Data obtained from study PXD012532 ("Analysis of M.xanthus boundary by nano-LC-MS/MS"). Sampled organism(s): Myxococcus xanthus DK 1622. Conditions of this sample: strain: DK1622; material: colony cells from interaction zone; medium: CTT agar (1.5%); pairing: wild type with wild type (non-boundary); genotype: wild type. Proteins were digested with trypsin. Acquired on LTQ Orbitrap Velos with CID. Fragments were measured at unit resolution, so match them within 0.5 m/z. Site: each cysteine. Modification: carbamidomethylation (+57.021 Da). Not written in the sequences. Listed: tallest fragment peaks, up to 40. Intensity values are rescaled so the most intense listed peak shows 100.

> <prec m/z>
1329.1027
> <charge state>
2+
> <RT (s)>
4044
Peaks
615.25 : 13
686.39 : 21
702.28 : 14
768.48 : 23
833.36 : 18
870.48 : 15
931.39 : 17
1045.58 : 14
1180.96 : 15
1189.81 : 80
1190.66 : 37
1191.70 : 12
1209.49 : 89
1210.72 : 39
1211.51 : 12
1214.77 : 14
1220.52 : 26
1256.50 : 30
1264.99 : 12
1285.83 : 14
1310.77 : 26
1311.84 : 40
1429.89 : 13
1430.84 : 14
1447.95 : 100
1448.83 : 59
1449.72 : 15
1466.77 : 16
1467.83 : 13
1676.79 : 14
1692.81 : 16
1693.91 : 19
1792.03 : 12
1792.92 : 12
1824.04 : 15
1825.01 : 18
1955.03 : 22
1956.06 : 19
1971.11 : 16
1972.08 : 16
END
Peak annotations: 702.28 y7 | 1190.66 y11 | 1447.95 y13 | 1676.79 y15 | 1824.04 y16 | 1971.11 y17 | 1189.81 y21²⁺ | 686.39 b6 | 833.36 b7 | 1209.49 b10 | 1310.77 b11 | 1466.77 b12 | 1692.81 b14 | 1792.03 b15 | 1955.03 b16 | 1429.89 y13-H2O | 1430.84 y13-NH3 | 615.25 b5 or y6 | 1448.83 y13 isotope | 1467.83 b12 isotope | 1693.91 b14 isotope | 1792.92 b15 isotope | 1825.01 y16 isotope | 1956.06 b16 isotope | 1972.08 y17 isotope
Peptide call: YDAQHAFFNDTRPEVYSPDNAAK selected as M+1 (60%); else YDAQHAFFNDTR[Deamidated]PEVYSPDNAAK (20%); else another sequence or form (20%)
Protein: Dienelactone hydrolase family protein (MXAN_6883, Q1CX75)
Residues: 188-210